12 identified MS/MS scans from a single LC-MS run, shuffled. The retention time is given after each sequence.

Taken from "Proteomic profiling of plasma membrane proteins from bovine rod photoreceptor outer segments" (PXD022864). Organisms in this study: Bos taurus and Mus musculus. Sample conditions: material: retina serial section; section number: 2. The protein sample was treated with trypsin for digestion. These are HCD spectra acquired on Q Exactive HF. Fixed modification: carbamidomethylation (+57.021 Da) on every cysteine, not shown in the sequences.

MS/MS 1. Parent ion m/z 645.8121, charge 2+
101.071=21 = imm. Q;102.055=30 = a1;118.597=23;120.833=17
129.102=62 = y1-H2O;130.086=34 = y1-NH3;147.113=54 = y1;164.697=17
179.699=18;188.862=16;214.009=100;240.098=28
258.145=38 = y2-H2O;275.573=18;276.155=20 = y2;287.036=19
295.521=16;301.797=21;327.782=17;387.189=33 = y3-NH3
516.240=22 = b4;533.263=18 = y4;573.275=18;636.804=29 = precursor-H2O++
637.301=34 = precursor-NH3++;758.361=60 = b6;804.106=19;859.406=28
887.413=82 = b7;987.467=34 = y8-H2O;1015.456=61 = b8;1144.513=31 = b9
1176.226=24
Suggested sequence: ERTEELEQEK
Posterior probability: 99%
tR = 21.4 min

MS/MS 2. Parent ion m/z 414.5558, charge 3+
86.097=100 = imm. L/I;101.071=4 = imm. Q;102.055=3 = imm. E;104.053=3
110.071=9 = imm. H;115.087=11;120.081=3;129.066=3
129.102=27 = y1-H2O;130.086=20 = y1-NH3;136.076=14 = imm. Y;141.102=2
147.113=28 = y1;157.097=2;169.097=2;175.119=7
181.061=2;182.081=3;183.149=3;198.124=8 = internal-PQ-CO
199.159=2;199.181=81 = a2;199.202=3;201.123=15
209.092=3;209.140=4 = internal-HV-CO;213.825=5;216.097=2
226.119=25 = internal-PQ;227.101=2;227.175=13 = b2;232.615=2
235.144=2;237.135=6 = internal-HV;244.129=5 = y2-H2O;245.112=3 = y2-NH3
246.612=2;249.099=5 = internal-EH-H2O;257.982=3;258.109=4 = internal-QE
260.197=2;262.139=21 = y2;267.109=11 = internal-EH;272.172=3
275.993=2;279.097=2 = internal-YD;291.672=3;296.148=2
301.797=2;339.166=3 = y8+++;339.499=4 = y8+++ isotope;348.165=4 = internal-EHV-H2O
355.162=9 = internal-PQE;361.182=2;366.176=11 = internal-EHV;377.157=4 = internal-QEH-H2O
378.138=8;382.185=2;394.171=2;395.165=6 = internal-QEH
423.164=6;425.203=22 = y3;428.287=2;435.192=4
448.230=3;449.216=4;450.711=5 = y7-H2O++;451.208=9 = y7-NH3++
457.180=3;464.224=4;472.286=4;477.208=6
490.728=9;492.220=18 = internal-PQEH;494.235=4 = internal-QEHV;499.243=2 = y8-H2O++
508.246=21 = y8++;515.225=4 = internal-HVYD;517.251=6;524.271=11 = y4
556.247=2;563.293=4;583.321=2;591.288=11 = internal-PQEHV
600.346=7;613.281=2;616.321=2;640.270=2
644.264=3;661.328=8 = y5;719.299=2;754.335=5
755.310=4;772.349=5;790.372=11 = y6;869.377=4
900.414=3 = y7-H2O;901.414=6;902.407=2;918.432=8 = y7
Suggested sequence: LLPQEHVYDK
Posterior probability: 99%
tR = 38.7 min

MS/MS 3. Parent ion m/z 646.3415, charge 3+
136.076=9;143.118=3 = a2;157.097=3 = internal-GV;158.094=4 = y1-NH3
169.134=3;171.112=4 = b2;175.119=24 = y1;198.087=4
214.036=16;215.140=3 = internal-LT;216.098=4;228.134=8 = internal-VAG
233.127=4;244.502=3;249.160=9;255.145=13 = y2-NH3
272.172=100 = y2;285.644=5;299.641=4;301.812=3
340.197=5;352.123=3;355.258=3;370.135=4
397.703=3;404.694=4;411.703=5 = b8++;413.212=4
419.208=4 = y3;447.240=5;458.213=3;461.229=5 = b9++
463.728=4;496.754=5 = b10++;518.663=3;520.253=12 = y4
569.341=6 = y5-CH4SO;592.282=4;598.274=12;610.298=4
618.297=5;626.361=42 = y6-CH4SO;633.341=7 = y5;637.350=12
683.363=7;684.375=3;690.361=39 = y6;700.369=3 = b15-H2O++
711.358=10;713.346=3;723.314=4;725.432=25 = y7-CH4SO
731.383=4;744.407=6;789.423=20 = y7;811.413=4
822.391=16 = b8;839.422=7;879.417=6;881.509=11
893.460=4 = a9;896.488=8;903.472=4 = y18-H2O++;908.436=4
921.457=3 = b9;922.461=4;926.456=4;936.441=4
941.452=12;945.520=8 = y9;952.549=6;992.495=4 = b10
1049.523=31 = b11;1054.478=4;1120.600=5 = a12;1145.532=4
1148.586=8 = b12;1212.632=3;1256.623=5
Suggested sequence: IGLHSGPCVAGVVGLTM[Oxidation]PR
Posterior probability: 99%
tR = 67.1 min

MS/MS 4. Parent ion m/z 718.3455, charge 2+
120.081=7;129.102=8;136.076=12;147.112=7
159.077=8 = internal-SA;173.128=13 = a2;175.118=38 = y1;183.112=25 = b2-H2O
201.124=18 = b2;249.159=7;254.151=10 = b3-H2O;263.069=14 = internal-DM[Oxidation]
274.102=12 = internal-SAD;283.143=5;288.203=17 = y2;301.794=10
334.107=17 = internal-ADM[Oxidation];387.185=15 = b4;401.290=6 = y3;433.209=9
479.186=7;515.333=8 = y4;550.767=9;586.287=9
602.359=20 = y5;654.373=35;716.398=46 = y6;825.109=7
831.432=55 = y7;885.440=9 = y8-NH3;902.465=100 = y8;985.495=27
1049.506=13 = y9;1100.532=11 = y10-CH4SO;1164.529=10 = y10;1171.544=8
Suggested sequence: LSADM[Oxidation]ADNSNLIR
Posterior probability: 99%
tR = 54.9 min

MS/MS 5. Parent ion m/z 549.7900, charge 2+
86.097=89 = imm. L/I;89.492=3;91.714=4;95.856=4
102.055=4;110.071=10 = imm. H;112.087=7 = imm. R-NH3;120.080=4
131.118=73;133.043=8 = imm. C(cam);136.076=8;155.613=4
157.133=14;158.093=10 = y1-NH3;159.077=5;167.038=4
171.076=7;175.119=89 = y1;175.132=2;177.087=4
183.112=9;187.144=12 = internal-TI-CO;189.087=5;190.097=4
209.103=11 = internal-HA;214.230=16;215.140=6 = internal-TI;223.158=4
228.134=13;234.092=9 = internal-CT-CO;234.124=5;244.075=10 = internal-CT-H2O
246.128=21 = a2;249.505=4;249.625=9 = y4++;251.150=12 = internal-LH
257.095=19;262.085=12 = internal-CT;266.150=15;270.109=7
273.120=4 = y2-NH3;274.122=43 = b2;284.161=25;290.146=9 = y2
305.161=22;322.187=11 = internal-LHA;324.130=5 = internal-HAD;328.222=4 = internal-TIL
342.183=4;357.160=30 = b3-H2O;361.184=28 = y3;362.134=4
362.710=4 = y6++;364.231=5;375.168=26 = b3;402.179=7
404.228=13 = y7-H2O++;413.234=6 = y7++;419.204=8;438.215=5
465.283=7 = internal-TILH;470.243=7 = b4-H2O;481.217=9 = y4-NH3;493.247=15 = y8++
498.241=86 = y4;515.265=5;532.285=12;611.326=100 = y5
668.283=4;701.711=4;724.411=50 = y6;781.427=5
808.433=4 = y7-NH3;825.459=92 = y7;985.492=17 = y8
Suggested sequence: LCTILHADR
Posterior probability: 99%
tR = 40.1 min

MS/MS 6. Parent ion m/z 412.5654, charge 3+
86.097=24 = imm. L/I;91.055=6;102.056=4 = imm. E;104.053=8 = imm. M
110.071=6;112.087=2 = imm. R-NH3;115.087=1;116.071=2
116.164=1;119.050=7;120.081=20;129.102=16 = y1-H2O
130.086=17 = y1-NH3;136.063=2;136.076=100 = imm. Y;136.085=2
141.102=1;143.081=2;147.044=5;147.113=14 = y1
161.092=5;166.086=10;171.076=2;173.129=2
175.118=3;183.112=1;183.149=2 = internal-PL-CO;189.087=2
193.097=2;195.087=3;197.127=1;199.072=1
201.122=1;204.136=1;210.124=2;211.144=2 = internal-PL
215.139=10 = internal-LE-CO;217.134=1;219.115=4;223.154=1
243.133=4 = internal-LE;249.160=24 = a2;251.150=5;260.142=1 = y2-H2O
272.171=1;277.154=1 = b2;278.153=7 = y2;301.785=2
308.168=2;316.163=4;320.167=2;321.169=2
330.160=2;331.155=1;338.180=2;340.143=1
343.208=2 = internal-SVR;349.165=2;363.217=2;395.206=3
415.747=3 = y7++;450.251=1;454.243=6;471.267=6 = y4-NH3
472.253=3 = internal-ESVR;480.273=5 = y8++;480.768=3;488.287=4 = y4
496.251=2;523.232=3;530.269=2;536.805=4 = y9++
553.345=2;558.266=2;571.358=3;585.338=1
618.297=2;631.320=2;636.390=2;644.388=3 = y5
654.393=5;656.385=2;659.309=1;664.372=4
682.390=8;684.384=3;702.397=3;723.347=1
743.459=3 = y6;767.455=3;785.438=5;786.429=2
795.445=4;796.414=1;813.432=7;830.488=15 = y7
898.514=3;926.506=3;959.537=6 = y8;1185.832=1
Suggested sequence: YLESVRPLMK
Posterior probability: 99%
tR = 51.7 min

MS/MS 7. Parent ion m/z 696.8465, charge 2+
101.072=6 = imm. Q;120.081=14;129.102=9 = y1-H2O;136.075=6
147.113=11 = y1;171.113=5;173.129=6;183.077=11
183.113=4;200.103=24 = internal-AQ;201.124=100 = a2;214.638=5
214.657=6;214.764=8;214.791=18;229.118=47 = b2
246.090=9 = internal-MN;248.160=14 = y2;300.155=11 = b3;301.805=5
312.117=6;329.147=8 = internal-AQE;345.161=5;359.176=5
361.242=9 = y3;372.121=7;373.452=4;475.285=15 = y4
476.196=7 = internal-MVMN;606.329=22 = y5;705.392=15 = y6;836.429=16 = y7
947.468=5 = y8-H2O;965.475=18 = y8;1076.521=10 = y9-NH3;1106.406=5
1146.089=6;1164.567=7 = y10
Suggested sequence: DIAQEMVMNLTK
Posterior probability: 99%
tR = 83.3 min

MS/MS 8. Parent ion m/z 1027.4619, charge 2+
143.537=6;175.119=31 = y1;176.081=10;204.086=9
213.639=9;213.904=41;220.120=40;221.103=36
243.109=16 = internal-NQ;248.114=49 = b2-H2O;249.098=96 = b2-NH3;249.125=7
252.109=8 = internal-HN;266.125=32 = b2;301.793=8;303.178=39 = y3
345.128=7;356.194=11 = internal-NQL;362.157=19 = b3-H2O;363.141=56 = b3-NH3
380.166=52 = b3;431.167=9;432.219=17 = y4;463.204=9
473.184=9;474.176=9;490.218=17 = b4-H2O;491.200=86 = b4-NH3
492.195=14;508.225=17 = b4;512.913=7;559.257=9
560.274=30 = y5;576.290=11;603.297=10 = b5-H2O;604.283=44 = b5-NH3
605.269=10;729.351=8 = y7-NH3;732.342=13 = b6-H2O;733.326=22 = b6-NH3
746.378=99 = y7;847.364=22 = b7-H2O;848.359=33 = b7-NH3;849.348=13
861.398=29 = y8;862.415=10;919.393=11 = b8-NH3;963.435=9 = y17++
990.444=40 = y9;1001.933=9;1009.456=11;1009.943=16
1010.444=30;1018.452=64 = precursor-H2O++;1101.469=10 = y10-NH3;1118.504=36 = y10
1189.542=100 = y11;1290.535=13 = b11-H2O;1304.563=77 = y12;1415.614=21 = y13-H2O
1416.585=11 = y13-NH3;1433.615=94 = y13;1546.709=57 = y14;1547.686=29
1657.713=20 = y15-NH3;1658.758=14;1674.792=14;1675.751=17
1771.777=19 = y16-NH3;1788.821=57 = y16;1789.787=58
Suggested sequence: QHNQLEDAQEDSVQEGAR
Posterior probability: 99%
tR = 32.9 min

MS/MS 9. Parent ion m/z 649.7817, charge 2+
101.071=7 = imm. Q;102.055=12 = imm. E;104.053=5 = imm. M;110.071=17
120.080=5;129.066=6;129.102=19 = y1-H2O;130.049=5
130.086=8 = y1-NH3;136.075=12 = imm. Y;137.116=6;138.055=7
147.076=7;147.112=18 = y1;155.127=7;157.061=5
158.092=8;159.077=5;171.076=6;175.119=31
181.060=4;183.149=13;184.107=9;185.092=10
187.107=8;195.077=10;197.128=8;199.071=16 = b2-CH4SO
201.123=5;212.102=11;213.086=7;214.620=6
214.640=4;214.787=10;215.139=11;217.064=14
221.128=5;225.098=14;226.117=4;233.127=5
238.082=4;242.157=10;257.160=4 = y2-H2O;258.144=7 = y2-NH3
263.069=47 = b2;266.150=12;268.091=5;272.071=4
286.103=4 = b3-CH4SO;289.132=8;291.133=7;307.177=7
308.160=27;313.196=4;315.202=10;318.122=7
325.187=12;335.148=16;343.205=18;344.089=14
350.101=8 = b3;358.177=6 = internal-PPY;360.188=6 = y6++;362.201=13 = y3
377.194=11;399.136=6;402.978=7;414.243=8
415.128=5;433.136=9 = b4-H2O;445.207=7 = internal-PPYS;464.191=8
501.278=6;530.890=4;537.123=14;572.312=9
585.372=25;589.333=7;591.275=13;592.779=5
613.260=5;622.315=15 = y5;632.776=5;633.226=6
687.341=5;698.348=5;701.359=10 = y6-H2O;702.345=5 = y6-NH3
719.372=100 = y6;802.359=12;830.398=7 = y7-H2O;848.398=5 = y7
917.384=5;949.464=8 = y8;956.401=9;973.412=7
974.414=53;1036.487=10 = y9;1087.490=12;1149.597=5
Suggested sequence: M[Oxidation]DSTEPPYSQK
Posterior probability: 99%
tR = 29.5 min

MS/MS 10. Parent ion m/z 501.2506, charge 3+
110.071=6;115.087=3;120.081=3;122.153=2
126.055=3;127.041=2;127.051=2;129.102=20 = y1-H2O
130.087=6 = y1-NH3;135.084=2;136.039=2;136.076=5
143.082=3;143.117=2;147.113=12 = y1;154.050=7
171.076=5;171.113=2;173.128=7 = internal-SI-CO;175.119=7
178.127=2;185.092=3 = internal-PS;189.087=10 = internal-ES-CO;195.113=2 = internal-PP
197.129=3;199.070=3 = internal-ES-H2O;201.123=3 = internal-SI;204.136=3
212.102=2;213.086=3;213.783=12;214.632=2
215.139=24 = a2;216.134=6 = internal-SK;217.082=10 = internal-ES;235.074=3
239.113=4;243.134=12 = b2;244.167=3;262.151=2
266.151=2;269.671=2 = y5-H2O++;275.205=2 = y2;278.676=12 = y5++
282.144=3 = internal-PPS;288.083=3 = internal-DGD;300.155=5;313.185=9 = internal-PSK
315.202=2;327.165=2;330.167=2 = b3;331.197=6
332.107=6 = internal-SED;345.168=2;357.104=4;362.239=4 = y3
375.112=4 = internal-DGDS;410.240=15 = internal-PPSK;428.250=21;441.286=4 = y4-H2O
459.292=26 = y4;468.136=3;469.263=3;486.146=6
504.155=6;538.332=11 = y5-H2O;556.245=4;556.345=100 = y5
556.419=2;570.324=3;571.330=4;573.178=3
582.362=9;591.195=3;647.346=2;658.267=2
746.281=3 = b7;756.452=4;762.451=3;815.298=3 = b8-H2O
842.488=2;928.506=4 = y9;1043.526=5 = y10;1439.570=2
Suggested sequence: LESEDGDSIPPSKK
Posterior probability: 99%
tR = 29.2 min

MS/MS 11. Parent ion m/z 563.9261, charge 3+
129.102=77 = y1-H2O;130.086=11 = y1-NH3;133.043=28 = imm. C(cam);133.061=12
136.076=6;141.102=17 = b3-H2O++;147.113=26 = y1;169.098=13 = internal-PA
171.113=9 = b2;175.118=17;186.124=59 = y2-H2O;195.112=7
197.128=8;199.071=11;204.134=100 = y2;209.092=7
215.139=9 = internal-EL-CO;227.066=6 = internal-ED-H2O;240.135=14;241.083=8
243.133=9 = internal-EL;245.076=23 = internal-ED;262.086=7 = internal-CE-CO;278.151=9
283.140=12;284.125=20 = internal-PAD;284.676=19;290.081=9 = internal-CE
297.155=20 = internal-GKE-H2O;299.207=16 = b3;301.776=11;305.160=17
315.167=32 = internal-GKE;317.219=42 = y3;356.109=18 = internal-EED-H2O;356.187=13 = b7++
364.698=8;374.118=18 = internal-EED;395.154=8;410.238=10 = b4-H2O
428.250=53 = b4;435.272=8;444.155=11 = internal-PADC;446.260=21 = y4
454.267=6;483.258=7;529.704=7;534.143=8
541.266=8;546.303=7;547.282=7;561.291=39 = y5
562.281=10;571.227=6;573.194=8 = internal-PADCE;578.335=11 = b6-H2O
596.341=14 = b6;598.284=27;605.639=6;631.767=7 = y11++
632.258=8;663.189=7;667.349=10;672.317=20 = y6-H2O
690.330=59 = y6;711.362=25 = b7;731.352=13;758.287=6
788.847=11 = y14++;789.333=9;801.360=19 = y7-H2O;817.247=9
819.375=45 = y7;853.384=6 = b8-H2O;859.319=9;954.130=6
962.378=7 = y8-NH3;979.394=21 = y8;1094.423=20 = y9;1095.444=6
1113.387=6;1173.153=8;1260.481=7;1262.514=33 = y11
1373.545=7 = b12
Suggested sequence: LGKEPADCEEDELGK
Posterior probability: 99%
tR = 34.2 min

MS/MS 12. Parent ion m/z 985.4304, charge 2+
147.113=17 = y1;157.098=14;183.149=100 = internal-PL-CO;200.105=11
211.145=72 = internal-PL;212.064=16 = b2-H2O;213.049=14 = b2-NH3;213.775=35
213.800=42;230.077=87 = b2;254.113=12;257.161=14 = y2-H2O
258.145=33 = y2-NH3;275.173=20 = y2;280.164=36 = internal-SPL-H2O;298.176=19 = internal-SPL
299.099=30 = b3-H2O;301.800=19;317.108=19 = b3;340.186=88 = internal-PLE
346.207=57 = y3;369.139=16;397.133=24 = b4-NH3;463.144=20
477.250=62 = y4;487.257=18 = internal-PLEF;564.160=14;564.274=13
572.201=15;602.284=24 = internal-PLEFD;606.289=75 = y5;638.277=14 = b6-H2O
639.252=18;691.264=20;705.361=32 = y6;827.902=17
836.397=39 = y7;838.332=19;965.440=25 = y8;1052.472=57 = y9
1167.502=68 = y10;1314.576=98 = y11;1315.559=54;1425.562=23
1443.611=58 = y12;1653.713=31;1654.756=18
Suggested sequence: DNSPLEFDSEMVEMAQK
Posterior probability: 99%
tR = 80.7 min